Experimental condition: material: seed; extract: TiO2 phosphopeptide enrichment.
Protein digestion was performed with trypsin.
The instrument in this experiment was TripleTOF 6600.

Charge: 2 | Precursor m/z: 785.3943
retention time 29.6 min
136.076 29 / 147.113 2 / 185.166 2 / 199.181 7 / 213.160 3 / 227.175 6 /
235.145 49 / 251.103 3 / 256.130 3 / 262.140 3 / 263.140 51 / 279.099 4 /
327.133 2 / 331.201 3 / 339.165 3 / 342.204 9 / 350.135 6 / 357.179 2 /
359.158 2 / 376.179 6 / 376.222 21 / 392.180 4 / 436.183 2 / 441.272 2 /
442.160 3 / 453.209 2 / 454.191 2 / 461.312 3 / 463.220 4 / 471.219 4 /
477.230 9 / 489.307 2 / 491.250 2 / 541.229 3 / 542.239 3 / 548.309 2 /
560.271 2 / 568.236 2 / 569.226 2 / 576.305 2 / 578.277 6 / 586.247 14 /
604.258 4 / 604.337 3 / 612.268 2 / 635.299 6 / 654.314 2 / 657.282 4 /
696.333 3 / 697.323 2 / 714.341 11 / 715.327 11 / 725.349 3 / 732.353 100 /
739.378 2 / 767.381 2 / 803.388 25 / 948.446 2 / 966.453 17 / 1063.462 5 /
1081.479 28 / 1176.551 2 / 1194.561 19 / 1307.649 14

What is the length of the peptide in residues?
It contains 14 residues.

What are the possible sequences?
{"YVLLDYAPGTTNDK": "99%"}

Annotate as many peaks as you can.
Y immonium (136.076) | y1 (147.113) | int. VL-CO (185.166) | int. LL-CO (199.181) | int. VL (213.160) | int. LL (227.175) | a2 (235.145) | int. DY-CO (251.103) | int. PGT (256.130) | y2 (262.140) | b2 (263.140) | int. DY (279.099) | int. LLD (342.204) | int. DYA (350.135) | int. PGTT (357.179) | y3-NH3 (359.158) | y3 (376.179) | b3 (376.222) | int. LDY (392.180) | int. VLLD (441.272) | a4 (461.312) | int. LDYA (463.220) | int. PGTTN (471.219) | y4 (477.230) | b4 (489.307) | y5-H2O (560.271) | y5 (578.277) | int. PGTTND (586.247) | b5 (604.337) | y6 (635.299) | y7-H2O (714.341) | y7-NH3 (715.327) | y7 (732.353) | y8 (803.388) | y9-H2O (948.446) | y9 (966.453) | y10-H2O (1063.462) | y10 (1081.479) | y11-H2O (1176.551) | y11 (1194.561) | y12 (1307.649)

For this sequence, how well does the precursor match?
Error in ppm: +1.2 (calculated m/z 785.3934).

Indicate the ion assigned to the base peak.
The ion at m/z 732.353 is y7, corresponding to the last 7 residues (PGTTNDK), charge 1+.